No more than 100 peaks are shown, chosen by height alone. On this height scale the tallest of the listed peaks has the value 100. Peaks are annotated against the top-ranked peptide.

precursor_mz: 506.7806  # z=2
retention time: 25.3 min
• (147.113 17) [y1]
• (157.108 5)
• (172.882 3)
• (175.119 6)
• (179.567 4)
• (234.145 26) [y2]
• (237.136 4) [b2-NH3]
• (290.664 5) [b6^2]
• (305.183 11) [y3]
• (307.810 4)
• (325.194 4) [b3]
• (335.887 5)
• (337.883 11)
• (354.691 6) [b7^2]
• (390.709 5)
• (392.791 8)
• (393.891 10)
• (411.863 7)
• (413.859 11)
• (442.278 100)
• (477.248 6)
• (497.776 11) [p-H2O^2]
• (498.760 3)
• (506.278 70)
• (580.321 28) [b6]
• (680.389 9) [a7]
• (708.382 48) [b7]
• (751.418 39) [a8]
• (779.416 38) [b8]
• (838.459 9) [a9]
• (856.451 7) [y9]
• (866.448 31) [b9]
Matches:
  RPAPSAQASK - 99%
Modified residues: none
Molecular formula: C42H73N15O14
Monoisotopic mass: 1011.5461 Da
Mass error: +0.5 ppm
Bond coverage: 6 of 9
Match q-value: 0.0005
Measured neutral mass: 1011.547 Da
Residues the ladder does not order: P2-A3, P4-A6

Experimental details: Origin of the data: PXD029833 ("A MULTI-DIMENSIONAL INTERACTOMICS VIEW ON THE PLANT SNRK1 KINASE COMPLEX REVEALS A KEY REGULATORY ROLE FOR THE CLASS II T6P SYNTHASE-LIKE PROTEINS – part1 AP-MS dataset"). The sample derives from Arabidopsis thaliana. The study maps the protein interaction landscape of the plant SnRK1 kinase complex in Arabidopsis. This part holds affinity purification–mass spectrometry runs of GSrhino-tagged SnRK1 subunits and interactors, expressed in cell cultures or seedlings, with some experiments using DSP cross-linking or digitonin. The peptides result from digestion with trypsin.